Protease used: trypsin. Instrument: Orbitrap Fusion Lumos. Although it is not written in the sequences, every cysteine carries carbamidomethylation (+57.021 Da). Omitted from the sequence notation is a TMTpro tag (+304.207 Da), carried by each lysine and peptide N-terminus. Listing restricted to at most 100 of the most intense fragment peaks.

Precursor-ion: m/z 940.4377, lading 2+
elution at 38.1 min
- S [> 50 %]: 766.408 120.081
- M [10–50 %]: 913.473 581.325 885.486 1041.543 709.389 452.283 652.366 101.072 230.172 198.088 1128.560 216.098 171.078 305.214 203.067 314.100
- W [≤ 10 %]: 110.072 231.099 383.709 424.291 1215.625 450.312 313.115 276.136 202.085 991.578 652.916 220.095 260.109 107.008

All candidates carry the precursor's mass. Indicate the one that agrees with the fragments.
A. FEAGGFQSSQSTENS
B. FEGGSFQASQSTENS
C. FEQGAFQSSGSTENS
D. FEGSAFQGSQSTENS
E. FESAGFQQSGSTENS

A

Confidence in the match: 99%
Matched peaks: immonium Q (101.072); immonium F (120.081); internal-QS-H2O (198.088); y2-H2O+ (202.085); y2-NH3+ (203.067); internal-QS (216.098); y2+ (220.095); internal-TE (231.099); internal-FQ (276.136); cleaved tag (305.214); a1+ (424.291); b1+ (452.283); b2+ (581.325); b3+ (652.366); b4+ (709.389); b5+ (766.408); a6+ (885.486); b6+ (913.473); b7+ (1041.543); b8+ (1128.560)